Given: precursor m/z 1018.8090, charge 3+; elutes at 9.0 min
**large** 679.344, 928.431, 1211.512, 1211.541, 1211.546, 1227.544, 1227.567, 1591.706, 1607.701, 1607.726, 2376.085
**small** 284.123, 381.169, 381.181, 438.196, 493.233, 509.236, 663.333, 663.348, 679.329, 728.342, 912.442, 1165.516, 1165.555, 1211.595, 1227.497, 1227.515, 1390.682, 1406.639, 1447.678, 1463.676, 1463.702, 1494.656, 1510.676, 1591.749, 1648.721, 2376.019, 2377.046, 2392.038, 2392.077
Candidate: GLP(+15.99)GPPGAP(+15.99)GPQGFQGPP(+15.99)GEPGEP(+15.99)GGSGPMGPR [very low]; alternatively GLP(+15.99)GPP(+15.99)GAP(+15.99)GPQGFQGPPGEPGEP(+15.99)GGSGPMGPR [very low]; alternatively GLP(+15.99)GPPGAP(+15.99)GPQGFQGPPGEP(+15.99)GEP(+15.99)GGSGPMGPR [very low]
Localization is not certain.
Fragment assignments under the best match:
- int(GEP), 284.123
- b(8), 663.348
- b(11)-H2O, 912.442
- y(10), 928.431
- y(13), 1211.546
- b(15), 1390.682
- b(16), 1447.678
- y(16), 1510.676
- y(17), 1607.701
- y(25), 2392.077

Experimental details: The material is from Mus musculus. The digesting enzyme was trypsin. The mass spectrometer used for acquisition was TripleTOF 6600.